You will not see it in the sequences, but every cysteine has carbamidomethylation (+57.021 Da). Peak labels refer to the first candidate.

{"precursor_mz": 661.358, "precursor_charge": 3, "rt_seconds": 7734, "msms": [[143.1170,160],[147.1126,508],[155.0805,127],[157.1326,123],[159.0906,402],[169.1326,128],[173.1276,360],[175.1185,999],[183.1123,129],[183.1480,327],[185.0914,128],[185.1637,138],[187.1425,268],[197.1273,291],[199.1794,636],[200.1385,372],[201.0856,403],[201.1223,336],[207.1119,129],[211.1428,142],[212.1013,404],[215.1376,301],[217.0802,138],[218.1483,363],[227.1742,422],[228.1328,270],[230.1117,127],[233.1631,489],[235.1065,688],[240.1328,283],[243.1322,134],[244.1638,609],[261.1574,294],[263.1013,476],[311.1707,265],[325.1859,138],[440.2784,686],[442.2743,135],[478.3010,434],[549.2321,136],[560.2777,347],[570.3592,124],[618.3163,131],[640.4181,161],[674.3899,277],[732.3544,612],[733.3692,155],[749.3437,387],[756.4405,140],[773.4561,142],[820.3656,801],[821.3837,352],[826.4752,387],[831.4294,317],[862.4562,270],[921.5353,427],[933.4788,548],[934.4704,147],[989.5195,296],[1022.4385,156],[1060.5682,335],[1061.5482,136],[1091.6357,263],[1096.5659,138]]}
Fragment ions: 147.1126 is y(1), 218.1483 is y(2), 478.3010 is y(4), 921.5353 is y(8), 749.3437 is b(6), 200.1385 is y(2)-H2O, 201.1223 is y(2)-NH3, 240.1328 is b(2)-H2O, 185.0914 is b(3)-NH3++
Rank 1: KEQFSEALQTTQIFLAK (0.90)
Mods: none
Chemical formula: C90H144N22O28
Monoisotopic mass: 1981.0520 Da
Bond coverage: 5 of 16
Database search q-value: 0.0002
From protein: Dystonin (Dst, Q91ZU6)
Order not shown by the fragments: K1-E6, A7-Q9, T10-I13, F14-L15

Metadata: The biological source of the sample is Mus musculus. Conditions of this sample: treatment: proximity labeling with Lamp1 bait. Enzyme: trypsin. The spectra come from Q Exactive, and fragmentation was by HCD.